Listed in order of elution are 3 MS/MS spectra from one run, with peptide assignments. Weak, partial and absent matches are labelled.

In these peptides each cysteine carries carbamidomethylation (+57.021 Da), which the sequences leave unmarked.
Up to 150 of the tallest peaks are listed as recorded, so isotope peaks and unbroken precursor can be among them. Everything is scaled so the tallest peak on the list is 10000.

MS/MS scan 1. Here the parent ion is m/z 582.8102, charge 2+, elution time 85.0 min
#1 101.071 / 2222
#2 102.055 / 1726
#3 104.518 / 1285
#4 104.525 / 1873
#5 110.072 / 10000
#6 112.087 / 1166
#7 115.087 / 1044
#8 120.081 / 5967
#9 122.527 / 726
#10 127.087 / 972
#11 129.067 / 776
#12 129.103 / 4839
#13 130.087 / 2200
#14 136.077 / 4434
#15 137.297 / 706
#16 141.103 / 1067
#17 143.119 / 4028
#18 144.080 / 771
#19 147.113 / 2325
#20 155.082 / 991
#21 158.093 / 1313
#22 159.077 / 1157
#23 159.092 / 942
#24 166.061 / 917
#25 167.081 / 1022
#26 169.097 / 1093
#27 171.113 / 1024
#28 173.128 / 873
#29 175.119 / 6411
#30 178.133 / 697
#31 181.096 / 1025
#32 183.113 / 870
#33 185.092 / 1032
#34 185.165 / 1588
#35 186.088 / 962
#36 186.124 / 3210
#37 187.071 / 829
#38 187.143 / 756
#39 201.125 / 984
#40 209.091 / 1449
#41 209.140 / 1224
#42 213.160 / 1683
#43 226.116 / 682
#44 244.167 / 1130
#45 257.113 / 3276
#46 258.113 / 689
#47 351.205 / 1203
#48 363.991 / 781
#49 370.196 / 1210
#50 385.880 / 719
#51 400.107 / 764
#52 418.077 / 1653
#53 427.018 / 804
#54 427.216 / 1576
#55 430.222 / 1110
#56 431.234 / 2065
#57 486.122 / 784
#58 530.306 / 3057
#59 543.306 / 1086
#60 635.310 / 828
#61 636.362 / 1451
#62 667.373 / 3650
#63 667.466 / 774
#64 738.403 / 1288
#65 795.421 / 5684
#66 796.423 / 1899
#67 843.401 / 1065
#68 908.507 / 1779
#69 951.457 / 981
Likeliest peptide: no confident match

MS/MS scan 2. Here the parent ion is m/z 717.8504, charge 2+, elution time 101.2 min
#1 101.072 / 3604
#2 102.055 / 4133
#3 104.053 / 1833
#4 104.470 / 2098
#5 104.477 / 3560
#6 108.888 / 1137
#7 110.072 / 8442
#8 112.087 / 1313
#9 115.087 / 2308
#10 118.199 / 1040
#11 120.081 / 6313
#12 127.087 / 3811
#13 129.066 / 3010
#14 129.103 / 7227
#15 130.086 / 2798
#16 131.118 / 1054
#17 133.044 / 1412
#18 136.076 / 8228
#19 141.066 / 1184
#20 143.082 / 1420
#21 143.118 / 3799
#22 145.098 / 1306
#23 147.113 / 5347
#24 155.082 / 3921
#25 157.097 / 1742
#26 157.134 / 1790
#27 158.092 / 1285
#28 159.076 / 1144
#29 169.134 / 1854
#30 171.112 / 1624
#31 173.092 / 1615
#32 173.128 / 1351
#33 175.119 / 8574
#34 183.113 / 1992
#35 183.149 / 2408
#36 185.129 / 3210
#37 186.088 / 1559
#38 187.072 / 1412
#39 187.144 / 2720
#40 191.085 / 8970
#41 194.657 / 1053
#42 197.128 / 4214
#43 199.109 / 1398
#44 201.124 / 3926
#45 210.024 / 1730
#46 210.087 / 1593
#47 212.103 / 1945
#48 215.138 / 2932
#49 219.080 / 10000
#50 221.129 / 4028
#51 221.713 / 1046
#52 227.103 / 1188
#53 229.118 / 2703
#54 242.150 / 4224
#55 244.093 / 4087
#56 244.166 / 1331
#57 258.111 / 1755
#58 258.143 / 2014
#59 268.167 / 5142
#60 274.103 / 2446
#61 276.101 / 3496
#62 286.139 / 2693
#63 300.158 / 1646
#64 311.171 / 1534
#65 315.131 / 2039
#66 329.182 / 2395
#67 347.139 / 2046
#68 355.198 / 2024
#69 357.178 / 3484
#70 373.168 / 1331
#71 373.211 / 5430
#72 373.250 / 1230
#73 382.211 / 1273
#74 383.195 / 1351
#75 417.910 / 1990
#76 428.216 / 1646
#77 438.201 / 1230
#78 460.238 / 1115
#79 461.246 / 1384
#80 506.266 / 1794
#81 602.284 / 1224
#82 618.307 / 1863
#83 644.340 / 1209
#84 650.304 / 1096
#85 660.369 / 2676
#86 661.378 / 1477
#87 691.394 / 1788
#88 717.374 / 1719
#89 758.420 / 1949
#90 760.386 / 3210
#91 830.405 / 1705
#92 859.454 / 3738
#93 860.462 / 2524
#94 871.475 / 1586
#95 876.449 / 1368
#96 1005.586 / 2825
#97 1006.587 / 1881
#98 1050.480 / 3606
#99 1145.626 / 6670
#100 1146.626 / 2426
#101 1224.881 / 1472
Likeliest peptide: no peptide assigned
Several fragments fit a peptide of similar m/z: M[+15.9949]AGAEVVAAASSPEK (2+), giving 147.11 y1, 219.08 b2, 276.10 b3, 347.14 b4, 373.21 y3, 460.24 y4, 618.31 y6, 760.39 y8, 859.45 y9

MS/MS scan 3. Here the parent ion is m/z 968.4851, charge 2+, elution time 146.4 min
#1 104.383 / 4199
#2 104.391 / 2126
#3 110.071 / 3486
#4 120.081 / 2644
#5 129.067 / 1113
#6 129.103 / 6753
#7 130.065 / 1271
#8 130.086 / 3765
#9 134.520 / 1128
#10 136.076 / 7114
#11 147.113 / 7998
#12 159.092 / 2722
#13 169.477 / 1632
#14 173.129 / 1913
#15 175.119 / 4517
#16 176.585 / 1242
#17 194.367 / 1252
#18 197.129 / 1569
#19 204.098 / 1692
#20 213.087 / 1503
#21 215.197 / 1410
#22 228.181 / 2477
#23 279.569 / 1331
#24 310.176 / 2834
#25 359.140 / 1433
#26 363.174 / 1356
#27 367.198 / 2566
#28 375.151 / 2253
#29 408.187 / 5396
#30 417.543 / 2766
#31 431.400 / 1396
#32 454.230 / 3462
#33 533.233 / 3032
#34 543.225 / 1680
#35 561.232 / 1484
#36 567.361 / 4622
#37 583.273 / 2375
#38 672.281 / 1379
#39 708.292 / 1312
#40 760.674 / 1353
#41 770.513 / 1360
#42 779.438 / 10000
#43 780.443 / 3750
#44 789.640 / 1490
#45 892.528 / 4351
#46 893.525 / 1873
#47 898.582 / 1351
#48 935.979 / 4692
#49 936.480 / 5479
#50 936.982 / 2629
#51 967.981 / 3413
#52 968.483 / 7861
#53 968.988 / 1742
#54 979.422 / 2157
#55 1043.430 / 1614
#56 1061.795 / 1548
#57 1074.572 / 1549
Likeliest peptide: no reliable match

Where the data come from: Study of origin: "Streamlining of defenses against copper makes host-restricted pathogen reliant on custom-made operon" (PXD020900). Sample organism: Bordetella bronchiseptica. Experimental condition: material: cells; medium: Stainer-Scholte medium. Digest: trypsin. The mass spectrometer was Q Exactive.